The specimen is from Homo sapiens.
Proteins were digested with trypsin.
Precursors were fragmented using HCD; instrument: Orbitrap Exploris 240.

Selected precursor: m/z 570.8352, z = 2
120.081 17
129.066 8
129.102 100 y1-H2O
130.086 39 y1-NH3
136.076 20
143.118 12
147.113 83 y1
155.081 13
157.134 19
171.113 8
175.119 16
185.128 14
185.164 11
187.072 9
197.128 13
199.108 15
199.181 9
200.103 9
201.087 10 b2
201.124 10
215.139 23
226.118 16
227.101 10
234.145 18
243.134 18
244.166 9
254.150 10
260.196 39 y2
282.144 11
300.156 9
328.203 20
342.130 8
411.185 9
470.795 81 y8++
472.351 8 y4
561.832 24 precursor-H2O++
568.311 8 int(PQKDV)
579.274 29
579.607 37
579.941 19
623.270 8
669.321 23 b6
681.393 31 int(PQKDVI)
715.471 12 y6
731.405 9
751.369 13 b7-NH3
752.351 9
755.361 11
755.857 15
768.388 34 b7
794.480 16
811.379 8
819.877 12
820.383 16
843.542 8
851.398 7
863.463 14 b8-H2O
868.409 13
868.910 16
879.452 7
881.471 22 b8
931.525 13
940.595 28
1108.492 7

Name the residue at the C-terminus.
K, that is, lysine.

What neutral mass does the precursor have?
From (m/z − 1.00728) × 2 we get 1139.656 Da.

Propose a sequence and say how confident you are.
(+42.01)-GTPQKDVIIK
Probability correct: 99%

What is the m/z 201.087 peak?
m/z 201.087 corresponds to b2, i.e. the first 2 residues (GT), charge 1+.

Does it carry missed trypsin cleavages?
The number of missed sites is 1: after K5.